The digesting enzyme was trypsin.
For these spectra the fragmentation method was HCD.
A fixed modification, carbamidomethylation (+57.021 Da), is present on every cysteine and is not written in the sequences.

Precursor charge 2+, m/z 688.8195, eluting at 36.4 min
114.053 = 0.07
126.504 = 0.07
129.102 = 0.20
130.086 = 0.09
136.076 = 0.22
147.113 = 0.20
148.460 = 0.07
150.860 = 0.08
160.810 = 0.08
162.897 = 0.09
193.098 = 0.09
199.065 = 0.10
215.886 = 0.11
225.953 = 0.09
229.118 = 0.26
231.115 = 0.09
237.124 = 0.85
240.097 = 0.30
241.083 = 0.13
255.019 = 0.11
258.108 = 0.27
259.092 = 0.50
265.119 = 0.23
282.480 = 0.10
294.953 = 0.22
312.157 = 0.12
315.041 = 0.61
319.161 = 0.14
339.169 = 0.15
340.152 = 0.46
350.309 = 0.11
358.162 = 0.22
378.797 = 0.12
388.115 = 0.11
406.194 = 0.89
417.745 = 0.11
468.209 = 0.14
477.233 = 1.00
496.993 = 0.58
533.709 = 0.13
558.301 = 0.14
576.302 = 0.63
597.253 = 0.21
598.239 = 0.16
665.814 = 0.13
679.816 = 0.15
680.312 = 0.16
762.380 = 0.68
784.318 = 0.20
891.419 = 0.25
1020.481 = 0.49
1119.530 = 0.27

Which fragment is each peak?
129.102,y_1-H2O
130.086,y_1-NH3
147.113,y_1
229.118,internal-EV
240.097,b_2-H2O
241.083,b_2-NH3
258.108,b_2
259.092,internal-EE
319.161,y_3
339.169,b_3-H2O
340.152,b_3-NH3
358.162,internal-EVE
406.194,y_4
468.209,b_4-H2O
477.233,y_5
576.302,y_6
597.253,b_5-H2O
598.239,b_5-NH3
679.816,prec-H2O²⁺
680.312,prec-NH3²⁺
762.380,y_7
784.318,b_6-NH3
891.419,y_8
1119.530,y_10

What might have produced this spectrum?
QEVEEWVASGN(+0.98)K
Posterior probability: 99%